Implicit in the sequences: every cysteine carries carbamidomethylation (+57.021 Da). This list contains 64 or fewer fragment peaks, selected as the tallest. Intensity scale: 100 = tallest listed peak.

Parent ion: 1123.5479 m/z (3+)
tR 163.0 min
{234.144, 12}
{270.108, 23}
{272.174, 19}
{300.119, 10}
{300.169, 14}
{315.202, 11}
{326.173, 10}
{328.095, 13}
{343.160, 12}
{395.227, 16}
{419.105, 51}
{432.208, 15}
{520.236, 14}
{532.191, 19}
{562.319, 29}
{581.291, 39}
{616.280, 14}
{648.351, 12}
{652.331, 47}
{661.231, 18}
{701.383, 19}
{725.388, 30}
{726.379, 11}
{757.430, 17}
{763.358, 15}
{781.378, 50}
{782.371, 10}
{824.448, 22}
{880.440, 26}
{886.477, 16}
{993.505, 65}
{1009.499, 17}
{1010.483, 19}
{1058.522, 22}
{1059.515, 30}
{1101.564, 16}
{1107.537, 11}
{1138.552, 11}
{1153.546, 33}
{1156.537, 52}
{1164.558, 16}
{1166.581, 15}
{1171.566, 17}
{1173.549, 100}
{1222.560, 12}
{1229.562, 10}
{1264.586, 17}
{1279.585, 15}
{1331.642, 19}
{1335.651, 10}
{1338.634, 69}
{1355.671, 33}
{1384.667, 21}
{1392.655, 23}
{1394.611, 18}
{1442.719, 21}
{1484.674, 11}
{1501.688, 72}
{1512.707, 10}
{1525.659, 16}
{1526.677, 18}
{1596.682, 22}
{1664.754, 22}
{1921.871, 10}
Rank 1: QRYPVIEGDDPIQAETDFQNDIVYSQLSK
Certainty: 90%
Not ruled out: none in contention
Theoretical neutral mass: 3367.6208 Da
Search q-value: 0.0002
Protein: SBF2 domain-containing protein (G4M0L4)
Position in protein: 275-303
Observed mass: 3367.622 Da
Assignments: y2 (234.144); int(DPI) (326.173); int(NDI) (343.160); y5 (562.319); y6 (725.388); b6 (757.430); y7 (824.448); b7 (886.477); b9 (1058.522); b10-NH3 (1156.537); b10 (1173.549); b22-NH3++ (1264.586)

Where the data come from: Sample source (organism): Schistosoma mansoni. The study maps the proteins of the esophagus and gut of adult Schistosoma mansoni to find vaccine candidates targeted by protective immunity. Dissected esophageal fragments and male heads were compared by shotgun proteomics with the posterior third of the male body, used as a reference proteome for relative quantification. The sample: material: male head; time: adult, 45 days after mouse infection; sex: male. The protease here was trypsin.